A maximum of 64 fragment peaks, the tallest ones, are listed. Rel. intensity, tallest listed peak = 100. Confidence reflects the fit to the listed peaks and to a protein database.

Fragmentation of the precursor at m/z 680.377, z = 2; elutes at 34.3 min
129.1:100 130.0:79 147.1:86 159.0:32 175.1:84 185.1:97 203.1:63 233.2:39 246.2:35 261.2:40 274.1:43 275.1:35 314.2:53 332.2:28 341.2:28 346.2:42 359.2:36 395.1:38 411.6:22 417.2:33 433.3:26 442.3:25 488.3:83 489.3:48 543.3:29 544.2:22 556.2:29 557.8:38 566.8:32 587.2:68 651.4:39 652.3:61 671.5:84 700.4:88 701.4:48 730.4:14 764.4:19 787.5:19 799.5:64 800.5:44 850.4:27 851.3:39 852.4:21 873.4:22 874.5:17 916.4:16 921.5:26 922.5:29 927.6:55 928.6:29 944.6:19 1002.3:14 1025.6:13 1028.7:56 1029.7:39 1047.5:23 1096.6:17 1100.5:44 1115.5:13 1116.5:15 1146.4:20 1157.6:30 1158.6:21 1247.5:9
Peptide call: TTETQVLVAAAQK (near certain)
Mods: none
Molecular formula: C58H102N16O21
Explained intensity: 52%
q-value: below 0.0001
Precursor neutral mass: 1358.739 Da
Peak assignments: y1-18 129.1, b2-18 185.1, y7 700.4, y1 147.1, a2 175.1, prec-18(2+) 671.5, y5 488.3, y6 587.2, y8 799.5, b2 203.1, y10 1028.7, y9 927.6, b3-18 314.2, y7 M+1 701.4, y3 346.2, y10 M+1 1029.7, y4 417.2, y11 1157.6, y9 M+1 928.6, b5-18 543.3, b3 332.2, b4 433.3, y11 M+1 1158.6

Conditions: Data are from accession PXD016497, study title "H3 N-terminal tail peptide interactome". The biological source of the sample is Xenopus laevis. Experimental condition: material: egg extract; extract: biotinylated H3.3 N-terminal tail peptide pull-down, streptavidin beads. The digesting enzyme was trypsin. Instrument: Orbitrap Fusion; fragmentation: HCD. Fragment m/z values are accurate only to about 0.5.